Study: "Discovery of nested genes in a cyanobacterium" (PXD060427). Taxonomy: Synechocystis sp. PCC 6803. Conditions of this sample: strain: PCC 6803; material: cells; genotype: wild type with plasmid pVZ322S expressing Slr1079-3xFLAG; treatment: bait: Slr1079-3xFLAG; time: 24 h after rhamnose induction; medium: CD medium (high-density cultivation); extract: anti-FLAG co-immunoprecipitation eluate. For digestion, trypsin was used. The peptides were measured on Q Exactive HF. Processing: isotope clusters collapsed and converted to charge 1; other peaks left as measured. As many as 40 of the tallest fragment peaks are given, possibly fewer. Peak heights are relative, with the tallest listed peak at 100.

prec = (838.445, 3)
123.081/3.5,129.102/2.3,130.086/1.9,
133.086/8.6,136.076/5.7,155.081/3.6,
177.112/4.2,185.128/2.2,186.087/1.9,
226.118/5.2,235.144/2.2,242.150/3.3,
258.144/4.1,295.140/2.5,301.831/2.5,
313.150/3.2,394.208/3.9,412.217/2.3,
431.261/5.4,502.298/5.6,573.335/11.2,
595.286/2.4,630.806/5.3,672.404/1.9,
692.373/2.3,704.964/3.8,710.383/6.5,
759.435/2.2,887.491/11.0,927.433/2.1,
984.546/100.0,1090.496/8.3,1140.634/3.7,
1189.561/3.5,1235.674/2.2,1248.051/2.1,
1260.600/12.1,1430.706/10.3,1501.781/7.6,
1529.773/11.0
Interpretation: C[+57.0215]LN[-17.0265]GLRETYVALGVPGASVAAGVQK, probability 0.65
Observed mass: 2512.313 Da
Interpreted peaks: 129.102 -> y1-H2O; 130.086 -> y1-NH3; 136.076 -> imm. Y; 155.081 -> internal-PG; 185.128 -> internal-AL; 226.118 -> internal-PGA; 242.150 -> internal-ALG; 258.144 -> y2-NH3; 313.150 -> internal-PGAS; 412.217 -> internal-PGASV; 431.261 -> y4; 502.298 -> y5; 573.335 -> y6; 595.286 -> b10++; 630.806 -> b11++; 672.404 -> y7; 759.435 -> y8; 887.491 -> y10; 927.433 -> b8; 984.546 -> y11; 1090.496 -> b9; 1140.634 -> y13; 1189.561 -> b10; 1260.600 -> b11; 1430.706 -> b13; 1501.781 -> a14; 1529.773 -> b14